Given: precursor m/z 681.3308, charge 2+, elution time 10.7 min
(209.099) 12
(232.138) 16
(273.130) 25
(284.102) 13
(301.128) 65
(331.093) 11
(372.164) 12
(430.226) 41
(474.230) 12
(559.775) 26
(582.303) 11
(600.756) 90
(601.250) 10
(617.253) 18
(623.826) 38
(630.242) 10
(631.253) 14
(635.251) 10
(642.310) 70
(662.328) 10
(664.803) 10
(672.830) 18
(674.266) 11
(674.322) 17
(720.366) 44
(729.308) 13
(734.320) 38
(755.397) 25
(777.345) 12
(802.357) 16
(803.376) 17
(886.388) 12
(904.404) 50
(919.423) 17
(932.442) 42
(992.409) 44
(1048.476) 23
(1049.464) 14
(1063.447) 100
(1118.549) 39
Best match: DKPEHIPDPDAK (70%)
Measured neutral mass: 1360.647 Da
Fragment annotation:
- y6, 642.310
- b6, 720.366
- b8, 932.442
- y4, 430.226
- y10, 1118.549
- y11 2+, 623.826
- y10 2+, 559.775
- y7, 755.397
- precursor-NH3 2+, 672.830

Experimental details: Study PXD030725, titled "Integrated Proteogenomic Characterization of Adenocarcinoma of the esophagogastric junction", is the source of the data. The sample material stems from Homo sapiens. Sample details: material: esophagogastric junction tissue. The enzyme used for digestion was trypsin. Instrument for these spectra: autoflex.